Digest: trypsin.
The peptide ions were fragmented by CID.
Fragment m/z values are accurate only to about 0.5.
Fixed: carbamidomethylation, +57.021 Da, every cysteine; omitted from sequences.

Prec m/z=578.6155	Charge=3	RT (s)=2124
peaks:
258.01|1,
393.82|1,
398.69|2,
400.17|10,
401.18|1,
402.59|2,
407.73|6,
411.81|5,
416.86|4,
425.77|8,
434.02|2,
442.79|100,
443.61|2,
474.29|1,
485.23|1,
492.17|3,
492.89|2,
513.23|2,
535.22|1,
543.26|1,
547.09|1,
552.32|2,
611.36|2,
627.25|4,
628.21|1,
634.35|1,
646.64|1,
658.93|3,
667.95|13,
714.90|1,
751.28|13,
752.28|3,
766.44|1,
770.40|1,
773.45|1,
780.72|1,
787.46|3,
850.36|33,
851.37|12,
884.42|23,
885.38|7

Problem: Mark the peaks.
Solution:
400.17	y(3)
401.18	y(3) isotope
416.86	b(8)-H2O++
425.77	b(8)++
442.79	y(7)++
492.17	y(8)++
627.25	y(5)
628.21	y(5) isotope
658.93	b(12)-H2O++
667.95	b(12)++
751.28	b(7)
752.28	b(7) isotope
787.46	y(6)
850.36	b(8)
851.37	b(8) isotope
884.42	y(7)
885.38	y(7) isotope

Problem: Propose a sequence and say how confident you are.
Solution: {"FRGSSSEVPCNLPQR": 0.99}

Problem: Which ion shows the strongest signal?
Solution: Ion: y(7)++. m/z: 442.79. Corresponds to the last 7 residues (PCNLPQR), charge 2+.

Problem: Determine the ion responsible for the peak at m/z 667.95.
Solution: Ion b(12)++ is the peak at m/z 667.95: the first 12 residues (FRGSSSEVPCNL), charge 2+.